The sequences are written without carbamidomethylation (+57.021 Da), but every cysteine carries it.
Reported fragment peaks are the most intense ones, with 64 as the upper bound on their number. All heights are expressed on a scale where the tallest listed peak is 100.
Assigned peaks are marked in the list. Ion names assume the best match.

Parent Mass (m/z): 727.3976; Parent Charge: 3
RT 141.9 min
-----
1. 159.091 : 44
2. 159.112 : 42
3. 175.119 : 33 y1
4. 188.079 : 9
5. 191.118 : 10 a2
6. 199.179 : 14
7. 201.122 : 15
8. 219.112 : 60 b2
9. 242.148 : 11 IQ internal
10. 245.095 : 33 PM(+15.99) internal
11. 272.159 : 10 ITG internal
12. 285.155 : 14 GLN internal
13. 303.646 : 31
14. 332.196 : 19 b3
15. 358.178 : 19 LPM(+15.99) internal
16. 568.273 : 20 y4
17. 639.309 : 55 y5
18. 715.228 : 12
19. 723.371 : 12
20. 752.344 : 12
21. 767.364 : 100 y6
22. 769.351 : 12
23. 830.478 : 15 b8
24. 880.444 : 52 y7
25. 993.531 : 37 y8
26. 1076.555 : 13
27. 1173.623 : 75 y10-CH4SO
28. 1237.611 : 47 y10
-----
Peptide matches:
#1 FAIITGLNLPM(+15.99)LIQAYTER	0.99
PTMs: oxidation on M11
Theoretical neutral mass: 2179.1711 Da
Error: -0.1 ppm
Matched intensity: 74%
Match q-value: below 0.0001
Taxon: Streptococcus mutans
Measured neutral mass: 2179.171 Da

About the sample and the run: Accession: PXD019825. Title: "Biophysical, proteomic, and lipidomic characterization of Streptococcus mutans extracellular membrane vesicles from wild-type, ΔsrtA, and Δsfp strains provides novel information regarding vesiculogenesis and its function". Sample: Streptococcus mutans serotype C. Recorded for this sample: material: cytoplasmic membrane; medium: Terleckyj defined medium; genotype: srtA deletion. The protease used was trypsin. Acquisition instrument: Q Exactive HF.